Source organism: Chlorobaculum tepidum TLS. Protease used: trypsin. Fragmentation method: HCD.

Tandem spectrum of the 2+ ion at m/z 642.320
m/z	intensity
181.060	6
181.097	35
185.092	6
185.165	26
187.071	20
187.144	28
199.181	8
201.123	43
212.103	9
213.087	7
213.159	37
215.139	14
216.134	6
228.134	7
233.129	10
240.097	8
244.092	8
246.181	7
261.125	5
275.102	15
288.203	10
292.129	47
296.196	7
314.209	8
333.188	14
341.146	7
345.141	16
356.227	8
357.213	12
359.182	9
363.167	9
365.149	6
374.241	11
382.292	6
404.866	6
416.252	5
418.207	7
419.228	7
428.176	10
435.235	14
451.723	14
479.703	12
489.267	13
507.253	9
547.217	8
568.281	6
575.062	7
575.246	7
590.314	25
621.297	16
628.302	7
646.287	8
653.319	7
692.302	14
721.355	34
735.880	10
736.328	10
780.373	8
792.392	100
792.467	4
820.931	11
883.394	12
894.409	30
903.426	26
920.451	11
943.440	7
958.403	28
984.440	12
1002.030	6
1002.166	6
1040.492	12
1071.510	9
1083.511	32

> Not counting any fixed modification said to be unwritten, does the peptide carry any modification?
The answer is no.

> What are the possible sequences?
SIYQAMTDQVK
Confidence: near certain, 99%
Other candidates: none

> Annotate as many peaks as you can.
246.181: y2; 374.241: y3; 489.267: y4; 590.314: y5; 721.355: y6; 792.392: y7; 920.451: y8; 1083.511: y9; 201.123: b2; 356.227: y3-H2O; 357.213: y3-NH3; 903.426: y8-NH3; 451.723: y8-H2O++; 345.141: int. TDQ; 363.167: int. YQA

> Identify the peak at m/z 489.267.
m/z 489.267 is y4: the last 4 residues (DQVK), charge 1+.

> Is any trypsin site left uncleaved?
It has none.

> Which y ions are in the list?
y2, y3, y4, y5, y6, y7, y8 and y9.

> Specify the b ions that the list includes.
b2.